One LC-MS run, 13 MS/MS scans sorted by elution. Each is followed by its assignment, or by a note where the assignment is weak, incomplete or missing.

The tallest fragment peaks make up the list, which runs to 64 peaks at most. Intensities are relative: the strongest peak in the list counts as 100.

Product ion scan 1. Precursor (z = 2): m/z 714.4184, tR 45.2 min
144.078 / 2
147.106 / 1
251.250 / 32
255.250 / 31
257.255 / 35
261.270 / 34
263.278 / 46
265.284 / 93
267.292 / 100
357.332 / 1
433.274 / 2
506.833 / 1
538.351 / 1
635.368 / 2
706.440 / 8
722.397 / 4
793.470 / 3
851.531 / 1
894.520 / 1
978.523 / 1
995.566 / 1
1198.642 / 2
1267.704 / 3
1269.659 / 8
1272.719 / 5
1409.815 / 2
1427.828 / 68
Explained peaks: 538.351 -> y2 +SK(tmtpro) | 706.440 -> y4 +PA | 793.470 -> y5 +S | 894.520 -> y6 +T | 995.566 -> y7 +T | 433.274 -> b1 +(tmtpro)-Q | 635.368 -> b3 +TT | 722.397 -> b4 +S | 1427.828 -> p
Suggested sequence: (tmtpro)-QTTSPASK(tmtpro) - fairly confident
PTMs: a TMTpro tag on the N-terminus and a TMTpro tag on K8 | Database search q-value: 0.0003

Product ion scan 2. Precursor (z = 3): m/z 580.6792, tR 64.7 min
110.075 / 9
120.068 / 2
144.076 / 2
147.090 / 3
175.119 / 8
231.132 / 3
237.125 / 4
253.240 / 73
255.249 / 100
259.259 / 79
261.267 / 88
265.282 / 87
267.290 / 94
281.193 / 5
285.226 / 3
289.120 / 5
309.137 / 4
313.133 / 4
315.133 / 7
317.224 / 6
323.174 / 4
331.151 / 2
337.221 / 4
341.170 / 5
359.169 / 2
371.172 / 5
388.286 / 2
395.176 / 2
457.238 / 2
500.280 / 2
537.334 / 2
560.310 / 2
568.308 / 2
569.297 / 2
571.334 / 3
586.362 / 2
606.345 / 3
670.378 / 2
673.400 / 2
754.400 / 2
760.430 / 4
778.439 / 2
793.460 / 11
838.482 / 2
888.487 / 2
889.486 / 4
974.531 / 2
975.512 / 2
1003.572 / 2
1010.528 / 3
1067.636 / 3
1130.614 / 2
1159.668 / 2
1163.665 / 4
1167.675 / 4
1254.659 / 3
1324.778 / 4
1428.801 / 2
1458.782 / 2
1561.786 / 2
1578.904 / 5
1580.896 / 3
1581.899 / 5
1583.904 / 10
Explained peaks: 175.119 -> y1 +R | 586.362 -> y5 | 673.400 -> y6 +S | 760.430 -> y7 +S | 888.487 -> y9 +GA | 1067.636 -> b5 | 606.345 -> b7++ +SG | 1324.778 -> b8 +L
Suggested sequence: (tmtpro)-DK(tmtpro)GASSGLLQR - fairly confident
PTMs: a TMTpro tag on the N-terminus and a TMTpro tag on K2 | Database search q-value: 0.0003 | Protein: Protein unc-84-like B (Sun2, G3I2J5)

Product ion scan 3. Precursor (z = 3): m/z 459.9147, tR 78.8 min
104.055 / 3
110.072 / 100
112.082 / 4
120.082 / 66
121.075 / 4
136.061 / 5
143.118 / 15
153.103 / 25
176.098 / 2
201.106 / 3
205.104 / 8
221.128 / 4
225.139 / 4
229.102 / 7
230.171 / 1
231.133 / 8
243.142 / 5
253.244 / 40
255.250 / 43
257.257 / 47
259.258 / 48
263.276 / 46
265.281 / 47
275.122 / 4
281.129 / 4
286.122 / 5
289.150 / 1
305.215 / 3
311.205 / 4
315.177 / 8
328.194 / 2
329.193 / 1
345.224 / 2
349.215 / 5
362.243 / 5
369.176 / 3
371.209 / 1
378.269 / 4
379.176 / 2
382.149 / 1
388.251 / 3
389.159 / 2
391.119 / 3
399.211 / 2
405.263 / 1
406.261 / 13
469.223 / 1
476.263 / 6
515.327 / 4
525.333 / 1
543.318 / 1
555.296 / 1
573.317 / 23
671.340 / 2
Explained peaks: 345.224 -> y3 +GIR | 476.263 -> y4 +M | 573.317 -> y5 +P | 406.261 -> b1 +(tmtpro)-T | 543.318 -> b2 +H | 328.194 -> y3-NH3 | 378.269 -> a1 | 515.327 -> a2 | 286.122 -> PMG internal | 110.072 -> imm. H | 120.082 -> imm. F | 305.215 -> cleaved tag
Suggested sequence: (tmtpro)-THFDPMGIR - confident
PTMs: a TMTpro tag on the N-terminus | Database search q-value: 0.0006

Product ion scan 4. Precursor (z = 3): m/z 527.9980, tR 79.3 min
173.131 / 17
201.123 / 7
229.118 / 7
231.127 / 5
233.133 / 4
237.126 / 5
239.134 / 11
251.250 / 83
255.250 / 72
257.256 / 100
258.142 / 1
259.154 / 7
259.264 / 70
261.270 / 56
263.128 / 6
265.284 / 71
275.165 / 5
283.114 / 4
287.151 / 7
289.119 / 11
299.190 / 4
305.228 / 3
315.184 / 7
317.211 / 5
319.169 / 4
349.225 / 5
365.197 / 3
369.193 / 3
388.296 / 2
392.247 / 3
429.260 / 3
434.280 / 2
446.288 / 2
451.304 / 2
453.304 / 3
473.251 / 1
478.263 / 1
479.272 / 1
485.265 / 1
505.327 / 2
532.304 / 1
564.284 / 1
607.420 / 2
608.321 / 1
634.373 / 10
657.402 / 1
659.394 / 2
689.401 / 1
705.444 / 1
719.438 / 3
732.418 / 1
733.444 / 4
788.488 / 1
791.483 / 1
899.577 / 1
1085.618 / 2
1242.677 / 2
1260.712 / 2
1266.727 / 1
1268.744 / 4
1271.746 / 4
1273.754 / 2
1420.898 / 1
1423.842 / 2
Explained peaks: 607.420 -> y2 +K(tmtpro)R | 392.247 -> b1 +(tmtpro)-S | 505.327 -> b2 +I | 634.373 -> b3 +E | 733.444 -> b4 +V | 719.438 -> y3-NH3 | 705.444 -> a4
Suggested sequence: (tmtpro)-SIEVIEK(tmtpro)R - fairly confident
PTMs: a TMTpro tag on the N-terminus and a TMTpro tag on K7 | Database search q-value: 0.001 | Protein: Nuclear autoantigenic sperm protein (Nasp, A0A8C2QDE0)

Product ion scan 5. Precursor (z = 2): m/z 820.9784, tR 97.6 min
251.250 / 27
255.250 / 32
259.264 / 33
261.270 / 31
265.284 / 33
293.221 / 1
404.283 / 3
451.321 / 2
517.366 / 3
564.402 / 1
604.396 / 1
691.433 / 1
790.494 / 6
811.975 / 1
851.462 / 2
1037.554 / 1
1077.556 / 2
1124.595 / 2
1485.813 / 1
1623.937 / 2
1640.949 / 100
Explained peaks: 451.321 -> y1 +K(tmtpro) | 564.402 -> y2 +I | 790.494 -> y4 +PE | 1037.554 -> y6 +SC(cam) | 1124.595 -> y7 +S | 404.283 -> b1 +(tmtpro)-V | 517.366 -> b2 +L | 604.396 -> b3 +S | 691.433 -> b4 +S | 851.462 -> b5 +C(cam) | 1077.556 -> b7 +PE | 811.975 -> p-H2O++ | 1640.949 -> p
Suggested sequence: (tmtpro)-VLSSC(cam)PEIK(tmtpro) - fairly confident
PTMs: a TMTpro tag on the N-terminus, carbamidomethylation on C5 and a TMTpro tag on K9 | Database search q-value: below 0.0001

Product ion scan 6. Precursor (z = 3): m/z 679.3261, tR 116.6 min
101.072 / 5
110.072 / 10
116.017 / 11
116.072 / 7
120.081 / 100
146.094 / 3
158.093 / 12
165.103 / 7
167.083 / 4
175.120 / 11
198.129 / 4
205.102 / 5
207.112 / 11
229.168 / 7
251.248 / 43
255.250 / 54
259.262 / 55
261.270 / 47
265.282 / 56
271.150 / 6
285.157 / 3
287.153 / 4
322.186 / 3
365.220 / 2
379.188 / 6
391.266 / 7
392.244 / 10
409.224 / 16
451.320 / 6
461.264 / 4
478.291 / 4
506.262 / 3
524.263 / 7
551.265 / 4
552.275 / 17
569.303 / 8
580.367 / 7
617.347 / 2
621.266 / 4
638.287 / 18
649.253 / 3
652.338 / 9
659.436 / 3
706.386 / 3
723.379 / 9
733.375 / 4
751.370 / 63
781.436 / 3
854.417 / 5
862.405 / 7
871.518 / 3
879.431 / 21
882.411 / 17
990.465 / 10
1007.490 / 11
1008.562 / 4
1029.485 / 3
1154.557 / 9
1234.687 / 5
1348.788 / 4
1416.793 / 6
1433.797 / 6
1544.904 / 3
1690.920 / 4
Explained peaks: 175.120 -> y1 +R | 322.186 -> y2 +F | 409.224 -> y3 +S | 638.287 -> y5 +ND | 879.431 -> y7 +QI | 1007.490 -> y8 +Q | 1154.557 -> y9 +F | 392.244 -> b1 +(tmtpro)-S | 552.275 -> b2 +C(cam) | 751.370 -> b4 +QA | 882.411 -> b5 +M | 1029.485 -> b6 +F | 158.093 -> y1-NH3 | 621.266 -> y5-NH3 | 862.405 -> y7-NH3 | 990.465 -> y8-NH3 | 652.338 -> a3 | 723.379 -> a4 | 854.417 -> a5 | 101.072 -> imm. Q | 120.081 -> imm. F
Suggested sequence: (tmtpro)-SC(cam)QAMFQQINDSFR - confident
PTMs: a TMTpro tag on the N-terminus and carbamidomethylation on C2 | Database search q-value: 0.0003

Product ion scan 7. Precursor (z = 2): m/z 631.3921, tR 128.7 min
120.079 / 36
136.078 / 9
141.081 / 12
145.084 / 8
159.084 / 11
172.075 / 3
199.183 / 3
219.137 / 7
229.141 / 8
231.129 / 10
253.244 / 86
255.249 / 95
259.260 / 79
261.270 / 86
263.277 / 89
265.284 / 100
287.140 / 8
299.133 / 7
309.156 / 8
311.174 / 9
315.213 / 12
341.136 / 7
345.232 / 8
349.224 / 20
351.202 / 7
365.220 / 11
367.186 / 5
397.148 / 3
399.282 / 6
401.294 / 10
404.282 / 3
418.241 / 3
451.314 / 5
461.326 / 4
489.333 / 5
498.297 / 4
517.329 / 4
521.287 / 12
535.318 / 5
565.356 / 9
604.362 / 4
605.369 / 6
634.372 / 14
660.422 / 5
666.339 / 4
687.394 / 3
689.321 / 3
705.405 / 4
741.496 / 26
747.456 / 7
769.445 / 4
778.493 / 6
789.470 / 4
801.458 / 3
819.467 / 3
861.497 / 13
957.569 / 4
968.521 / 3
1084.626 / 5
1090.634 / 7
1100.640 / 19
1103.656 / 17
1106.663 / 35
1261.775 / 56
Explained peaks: 741.496 -> y6 | 521.287 -> b2 +(tmtpro)-TD | 634.372 -> b3 +L | 747.456 -> b4 +L | 861.497 -> b5 +N | 498.297 -> y4-NH3 | 1261.775 -> p
Suggested sequence: (tmtpro)-TDLLNIIR - fairly confident
PTMs: a TMTpro tag on the N-terminus | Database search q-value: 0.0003

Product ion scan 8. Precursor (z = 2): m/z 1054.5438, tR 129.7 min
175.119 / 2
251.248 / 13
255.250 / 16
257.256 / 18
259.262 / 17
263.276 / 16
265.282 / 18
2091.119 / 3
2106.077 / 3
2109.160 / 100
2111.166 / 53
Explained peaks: 175.119 -> y1 +R
Suggested sequence: (tmtpro)-LVTDC(cam)VSAMNPDNVLR - tentative

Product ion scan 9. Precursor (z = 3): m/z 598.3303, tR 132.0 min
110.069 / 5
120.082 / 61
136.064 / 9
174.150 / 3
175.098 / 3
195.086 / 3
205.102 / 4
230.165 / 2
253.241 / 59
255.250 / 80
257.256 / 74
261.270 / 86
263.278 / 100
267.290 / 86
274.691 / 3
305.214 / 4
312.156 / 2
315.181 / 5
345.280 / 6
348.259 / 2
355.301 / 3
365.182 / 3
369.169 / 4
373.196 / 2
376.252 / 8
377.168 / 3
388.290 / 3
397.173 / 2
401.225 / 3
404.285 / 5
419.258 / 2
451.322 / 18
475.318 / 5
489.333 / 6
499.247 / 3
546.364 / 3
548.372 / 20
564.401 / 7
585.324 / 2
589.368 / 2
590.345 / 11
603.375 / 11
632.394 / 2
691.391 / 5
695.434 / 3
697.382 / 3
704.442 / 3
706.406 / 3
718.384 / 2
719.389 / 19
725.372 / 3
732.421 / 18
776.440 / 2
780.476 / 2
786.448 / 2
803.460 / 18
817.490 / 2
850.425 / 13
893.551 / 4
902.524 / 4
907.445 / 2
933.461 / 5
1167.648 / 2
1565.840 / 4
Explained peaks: 451.322 -> y1 +K(tmtpro) | 548.372 -> y2 +P | 274.691 -> y2++ | 695.434 -> y3 +F | 404.285 -> b1 +(tmtpro)-V | 475.318 -> b2 +A | 590.345 -> b3 +D | 719.389 -> b4 +E | 850.425 -> b5 +M | 933.461 -> b6-H2O | 691.391 -> a4 | 120.082 -> imm. F | 305.214 -> cleaved tag
Suggested sequence: (tmtpro)-VADEMTFFPK(tmtpro) - confident
PTMs: a TMTpro tag on the N-terminus and a TMTpro tag on K10 | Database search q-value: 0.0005

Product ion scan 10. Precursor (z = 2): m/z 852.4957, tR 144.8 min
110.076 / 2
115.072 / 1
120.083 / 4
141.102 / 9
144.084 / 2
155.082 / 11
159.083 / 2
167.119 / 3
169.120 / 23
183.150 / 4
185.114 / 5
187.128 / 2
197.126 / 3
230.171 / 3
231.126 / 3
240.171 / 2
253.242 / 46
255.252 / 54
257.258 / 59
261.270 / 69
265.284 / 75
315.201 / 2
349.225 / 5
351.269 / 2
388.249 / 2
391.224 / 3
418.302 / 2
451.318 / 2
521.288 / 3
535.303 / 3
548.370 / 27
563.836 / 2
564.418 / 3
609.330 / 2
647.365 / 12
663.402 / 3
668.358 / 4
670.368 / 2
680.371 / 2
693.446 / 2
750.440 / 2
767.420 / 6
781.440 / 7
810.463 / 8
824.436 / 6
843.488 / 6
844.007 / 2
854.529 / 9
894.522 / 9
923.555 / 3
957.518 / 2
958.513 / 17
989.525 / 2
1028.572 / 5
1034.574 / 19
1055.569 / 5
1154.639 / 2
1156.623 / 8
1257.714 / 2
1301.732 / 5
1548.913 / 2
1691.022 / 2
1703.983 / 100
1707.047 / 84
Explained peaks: 451.318 -> y1 +K(tmtpro) | 548.370 -> y2 +P | 663.402 -> y3 +D | 810.463 -> y4 +F | 923.555 -> y5 +I | 521.288 -> b2 +(tmtpro)-TD | 668.358 -> b3 +F | 781.440 -> b4 +L | 894.522 -> b5 +I | 1156.623 -> b7 +FD | 843.488 -> p-H2O++ | 1703.983 -> p | 120.083 -> imm. F
Suggested sequence: (tmtpro)-TDFLIFDPK(tmtpro) - fairly confident
PTMs: a TMTpro tag on the N-terminus and a TMTpro tag on K9 | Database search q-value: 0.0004
Likely co-fragmented peptide: (tmtpro)-ASPSPVDPVVPAVPIGPPPPGFR [z=3] - 647.365 -> b4 | 670.368 -> y6 | 767.420 -> y7 | 824.436 -> y8 | 958.513 -> b7 | 1034.574 -> y10 | 1055.569 -> b8 | 1154.639 -> b9 | 1301.732 -> y13

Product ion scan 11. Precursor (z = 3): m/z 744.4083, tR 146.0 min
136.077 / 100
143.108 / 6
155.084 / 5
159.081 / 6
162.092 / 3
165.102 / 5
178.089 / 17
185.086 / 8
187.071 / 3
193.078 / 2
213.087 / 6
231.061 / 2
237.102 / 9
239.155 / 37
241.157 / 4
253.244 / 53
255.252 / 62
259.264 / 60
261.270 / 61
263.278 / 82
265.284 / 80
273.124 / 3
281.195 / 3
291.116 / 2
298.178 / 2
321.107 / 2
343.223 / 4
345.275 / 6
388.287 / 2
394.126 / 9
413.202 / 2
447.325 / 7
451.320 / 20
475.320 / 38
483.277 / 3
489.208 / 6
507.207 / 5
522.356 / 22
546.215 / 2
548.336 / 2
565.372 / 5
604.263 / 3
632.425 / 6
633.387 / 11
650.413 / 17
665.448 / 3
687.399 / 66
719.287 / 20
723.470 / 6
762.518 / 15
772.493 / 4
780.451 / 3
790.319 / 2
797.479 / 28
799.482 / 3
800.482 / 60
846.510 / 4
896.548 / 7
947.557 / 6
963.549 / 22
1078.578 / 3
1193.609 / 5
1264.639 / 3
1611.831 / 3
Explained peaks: 451.320 -> y1 +K(tmtpro) | 522.356 -> y2 +A | 650.413 -> y3 +Q | 797.479 -> y4 +F | 896.548 -> y5 +V | 475.320 -> b2 +(tmtpro)-GI | 687.399 -> b4 +PD | 800.482 -> b5 +L | 963.549 -> b6 +Y | 1078.578 -> b7 +D | 1193.609 -> b8 +D | 1264.639 -> b9 +A | 633.387 -> y3-NH3 | 780.451 -> y4-NH3 | 447.325 -> a2 | 772.493 -> a5 | 394.126 -> YDD internal | 507.207 -> DLYD internal | 604.263 -> PDLYD internal | 719.287 -> PDLYDD internal | 136.077 -> imm. Y
Suggested sequence: (tmtpro)-GIPDLYDDAAVFQAK(tmtpro) - confident
PTMs: a TMTpro tag on the N-terminus and a TMTpro tag on K15 | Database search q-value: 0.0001

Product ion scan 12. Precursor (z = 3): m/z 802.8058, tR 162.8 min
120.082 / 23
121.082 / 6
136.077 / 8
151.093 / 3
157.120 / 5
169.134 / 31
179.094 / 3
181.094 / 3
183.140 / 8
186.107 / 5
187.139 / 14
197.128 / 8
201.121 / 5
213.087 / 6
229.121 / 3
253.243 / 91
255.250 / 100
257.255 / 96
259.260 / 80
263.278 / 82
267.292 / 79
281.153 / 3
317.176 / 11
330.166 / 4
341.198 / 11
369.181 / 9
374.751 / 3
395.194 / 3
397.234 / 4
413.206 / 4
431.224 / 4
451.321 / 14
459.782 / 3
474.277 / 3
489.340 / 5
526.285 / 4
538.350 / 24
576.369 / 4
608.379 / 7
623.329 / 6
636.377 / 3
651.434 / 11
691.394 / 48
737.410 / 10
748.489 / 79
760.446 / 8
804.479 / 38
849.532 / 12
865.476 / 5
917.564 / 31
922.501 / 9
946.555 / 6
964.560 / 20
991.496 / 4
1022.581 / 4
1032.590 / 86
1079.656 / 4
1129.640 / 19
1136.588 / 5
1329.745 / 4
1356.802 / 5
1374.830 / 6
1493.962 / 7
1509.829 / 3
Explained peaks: 451.321 -> y1 +K(tmtpro) | 538.350 -> y2 +S | 651.434 -> y3 +L | 748.489 -> y4 +P | 374.751 -> y4++ | 849.532 -> y5 +T | 964.560 -> y6 +D | 1374.830 -> y10 | 489.340 -> b2 +(tmtpro)-LA | 576.369 -> b3 +S | 691.394 -> b4 +D | 804.479 -> b5 +L | 917.564 -> b6 +I | 1032.590 -> b7 +D | 1129.640 -> b8 +P | 1329.745 -> b10 +VT | 946.555 -> y6-H2O | 474.277 -> y6-NH3++ | 1356.802 -> y10-H2O | 330.166 -> TLD internal | 413.206 -> DPVT internal | 526.285 -> PVTLD internal
Suggested sequence: (tmtpro)-LASDLIDPVTLDTPLSK(tmtpro) - confident
PTMs: a TMTpro tag on the N-terminus and a TMTpro tag on K17 | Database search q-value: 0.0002

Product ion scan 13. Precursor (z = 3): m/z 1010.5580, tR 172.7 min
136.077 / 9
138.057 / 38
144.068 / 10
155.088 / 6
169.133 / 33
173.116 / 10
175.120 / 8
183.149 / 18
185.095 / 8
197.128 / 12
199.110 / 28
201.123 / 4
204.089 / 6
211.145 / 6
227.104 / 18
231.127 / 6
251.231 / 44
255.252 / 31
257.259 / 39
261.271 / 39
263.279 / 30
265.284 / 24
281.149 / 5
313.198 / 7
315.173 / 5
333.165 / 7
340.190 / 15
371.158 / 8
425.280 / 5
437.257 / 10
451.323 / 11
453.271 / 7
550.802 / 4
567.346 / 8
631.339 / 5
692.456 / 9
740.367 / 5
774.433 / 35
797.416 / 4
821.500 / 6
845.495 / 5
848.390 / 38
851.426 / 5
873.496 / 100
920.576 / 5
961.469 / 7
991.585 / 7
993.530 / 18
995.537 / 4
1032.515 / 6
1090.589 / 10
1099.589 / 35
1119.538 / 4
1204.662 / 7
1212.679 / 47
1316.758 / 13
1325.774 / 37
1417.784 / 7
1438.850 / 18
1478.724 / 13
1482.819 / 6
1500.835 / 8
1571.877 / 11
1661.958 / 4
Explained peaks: 175.120 -> y1 +R | 848.390 -> y7 | 961.469 -> y8 +L | 1032.515 -> y9 +A | 1119.538 -> y10 +S | 1478.724 -> y13 +PVY | 774.433 -> b5 | 873.496 -> b6 +V | 1099.589 -> b8 +PE | 1212.679 -> b9 +L | 1325.774 -> b10 +I | 1438.850 -> b11 +I | 453.271 -> PELI internal | 631.339 -> PVYSAL internal | 136.077 -> imm. Y
Suggested sequence: (tmtpro)-SLGPDVPELIILPVYSALPSEMQTR - confident
PTMs: a TMTpro tag on the N-terminus | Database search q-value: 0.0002

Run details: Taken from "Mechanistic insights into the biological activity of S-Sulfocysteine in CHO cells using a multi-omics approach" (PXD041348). The sample was prepared from Cricetulus griseus. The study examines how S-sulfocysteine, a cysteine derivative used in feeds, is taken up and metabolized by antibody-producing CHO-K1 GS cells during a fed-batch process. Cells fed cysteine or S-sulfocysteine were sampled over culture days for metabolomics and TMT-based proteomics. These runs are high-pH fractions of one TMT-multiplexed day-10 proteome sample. Conditions of this sample: run type: fraction series; strain: CHO-K1 GS; material: cells; extract: tryptic peptides, high pH reversed-phase fraction; fraction: fraction 3. Proteins were subjected to digestion with trypsin. The peptides were measured on timsTOF Pro.